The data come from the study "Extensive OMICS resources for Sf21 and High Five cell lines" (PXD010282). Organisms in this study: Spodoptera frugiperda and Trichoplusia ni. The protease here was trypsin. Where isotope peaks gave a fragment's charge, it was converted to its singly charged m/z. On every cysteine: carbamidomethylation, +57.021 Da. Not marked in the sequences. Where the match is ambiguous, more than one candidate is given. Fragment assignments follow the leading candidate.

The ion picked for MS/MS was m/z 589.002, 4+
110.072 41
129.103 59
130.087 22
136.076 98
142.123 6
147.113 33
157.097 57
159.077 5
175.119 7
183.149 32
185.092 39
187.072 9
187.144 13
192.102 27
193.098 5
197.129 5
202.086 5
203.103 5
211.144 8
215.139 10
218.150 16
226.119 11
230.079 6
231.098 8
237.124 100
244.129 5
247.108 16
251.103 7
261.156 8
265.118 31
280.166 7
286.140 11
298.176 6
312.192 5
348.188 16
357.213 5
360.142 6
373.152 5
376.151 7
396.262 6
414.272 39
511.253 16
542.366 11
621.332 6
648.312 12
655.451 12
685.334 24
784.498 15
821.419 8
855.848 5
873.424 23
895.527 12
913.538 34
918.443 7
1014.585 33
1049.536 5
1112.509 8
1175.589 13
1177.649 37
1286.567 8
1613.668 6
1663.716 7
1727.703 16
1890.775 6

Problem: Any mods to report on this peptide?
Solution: Reportable modification: yes; oxidation on M9 and oxidation on M11.

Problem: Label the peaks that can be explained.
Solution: 110.072 immonium H, 129.103 y1-18, 130.087 y1-17, 136.076 immonium Y, 147.113 y1, 157.097 a2, 185.092 b2, 244.129 y2-17, 261.156 y2, 280.166 b3-18, 298.176 b3, 312.192 internal PIT, 348.188 y3, 511.253 y4, 648.312 y5, 873.424 y7, 1286.567 y10, 1613.668 y13-64, 1727.703 y14-64, 1890.775 y15-64

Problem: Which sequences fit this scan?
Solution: SPITYNDEM[+15.9949]HM[+15.9949]EPQHYSNK
How sure: confident

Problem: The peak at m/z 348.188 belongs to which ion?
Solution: m/z 348.188, ion y3, the last 3 residues (SNK), charge 1+.

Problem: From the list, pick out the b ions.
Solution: b2 and b3.

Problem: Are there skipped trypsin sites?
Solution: It has none.